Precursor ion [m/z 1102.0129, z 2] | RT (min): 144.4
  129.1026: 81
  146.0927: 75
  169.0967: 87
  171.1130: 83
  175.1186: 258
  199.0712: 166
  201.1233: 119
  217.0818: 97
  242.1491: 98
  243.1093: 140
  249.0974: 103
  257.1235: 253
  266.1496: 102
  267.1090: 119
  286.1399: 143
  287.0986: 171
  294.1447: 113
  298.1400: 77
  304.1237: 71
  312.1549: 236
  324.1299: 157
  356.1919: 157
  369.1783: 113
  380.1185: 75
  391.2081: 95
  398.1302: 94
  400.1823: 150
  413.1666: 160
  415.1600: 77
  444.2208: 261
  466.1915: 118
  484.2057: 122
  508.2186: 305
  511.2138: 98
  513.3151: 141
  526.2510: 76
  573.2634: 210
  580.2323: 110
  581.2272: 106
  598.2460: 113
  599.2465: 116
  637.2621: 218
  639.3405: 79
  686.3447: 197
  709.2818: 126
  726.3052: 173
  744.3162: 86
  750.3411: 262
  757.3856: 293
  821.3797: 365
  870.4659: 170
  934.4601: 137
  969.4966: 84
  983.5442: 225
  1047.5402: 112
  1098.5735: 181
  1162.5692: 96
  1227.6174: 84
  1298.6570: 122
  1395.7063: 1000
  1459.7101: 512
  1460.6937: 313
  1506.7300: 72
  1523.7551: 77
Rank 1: ESLGDNQPAEDLLALEGM[Oxidation]ER (firm)
Modifications: oxidation on M18
Molecular formula: C90H147N25O37S
Calculated monoisotopic mass: 2202.0110 Da
Error: +0.1 ppm
Share of listed intensity explained: 66%
Cleavages seen: 10 of 19
Protein: Transcription termination/antitermination protein NusA (nusA, B4F2B8)
Measured neutral mass: 2202.011 Da
Fragment matches: y1 175.1186, y4 508.2186, y5 637.2621, y6 750.3411, y7 821.3797, y8 934.4601, y9 1047.5402, y10 1162.5692, y13 1459.7101, b2 217.0818, b7 744.3162, y4-CH4SO 444.2208, y5-CH4SO 573.2634, y6-CH4SO 686.3447, y7-CH4SO 757.3856, y8-CH4SO 870.4659, y9-CH4SO 983.5442, y10-CH4SO 1098.5735, y11-CH4SO 1227.6174, y12-CH4SO 1298.6570, y13-CH4SO 1395.7063, b2-H2O 199.0712, b3-H2O 312.1549, b4-H2O 369.1783, b5-H2O 484.2057, b6-H2O 598.2460, b7-H2O 726.3052, int(LGD) 286.1399, int(GDN) 287.0986, int(PAE) 298.1400, int(LGDN) 400.1823, int(PAED) 413.1666, int(PAEDL) 526.2510

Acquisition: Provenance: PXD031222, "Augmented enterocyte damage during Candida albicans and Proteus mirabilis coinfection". The study covers Candida albicans and Proteus mirabilis HI4320. Recorded for this sample: strain: HI4320; medium: KBM cell culture medium; treatment: none (unconditioned medium); time: 5 h. The protease used was trypsin. Spectrometer: Q Exactive HF.